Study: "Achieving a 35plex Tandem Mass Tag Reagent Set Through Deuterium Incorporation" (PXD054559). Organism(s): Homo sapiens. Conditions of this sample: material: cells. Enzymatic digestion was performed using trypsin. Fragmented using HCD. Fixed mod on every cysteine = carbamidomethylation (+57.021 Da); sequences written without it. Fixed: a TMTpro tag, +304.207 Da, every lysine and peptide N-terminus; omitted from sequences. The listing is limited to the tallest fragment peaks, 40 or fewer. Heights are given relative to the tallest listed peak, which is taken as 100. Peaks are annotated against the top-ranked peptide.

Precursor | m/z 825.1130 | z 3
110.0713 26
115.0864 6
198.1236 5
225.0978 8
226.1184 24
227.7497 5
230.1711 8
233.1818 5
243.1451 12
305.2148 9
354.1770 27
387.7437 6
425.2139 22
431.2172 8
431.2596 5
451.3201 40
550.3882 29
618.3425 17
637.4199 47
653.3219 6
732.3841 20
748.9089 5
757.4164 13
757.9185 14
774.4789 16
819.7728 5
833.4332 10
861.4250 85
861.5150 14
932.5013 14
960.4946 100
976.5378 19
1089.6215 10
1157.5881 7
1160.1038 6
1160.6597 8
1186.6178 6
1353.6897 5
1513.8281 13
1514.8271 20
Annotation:
  451.3201 y1 +K
  550.3882 y2 +V
  637.4199 y3 +S
  774.4789 y4 +H
  387.7437 y4++
  861.5150 y5 +S
  431.2596 y5++
  976.5378 y6 +D
  1089.6215 y7 +I
  1160.6597 y8 +A
  1513.8281 y11 +PQQ
  757.4164 y11++
  618.3425 b3 +PSE
  732.3841 b4 +N
  861.4250 b5 +E
  960.4946 b6 +V
  748.9089 y11-NH3++
  833.4332 a5
  932.5013 a6
  198.1236 int. PQ-CO
  225.0978 int. SH
  226.1184 int. PQ
  354.1770 int. PQQ
  425.2139 int. PQQA
  653.3219 int. PQQAID
  110.0713 H immonium
  305.2148 intact tag
  757.9185 y11++ 13C
  1514.8271 y11 13C
Top hit: PSENEVPQQAIDSHSVK
Chance of being right: 99%
Also possible: nothing close
Modifications: only the fixed ones
Elemental formula: C94[13C]14H175N25[15N]4O36
Error: +2.7 ppm
Source protein: Transforming acidic coiled-coil-containing protein 1 (TACC1, O75410)
Residues: 117-133
Protein's organism: Homo sapiens
Observed mass: 2472.317 Da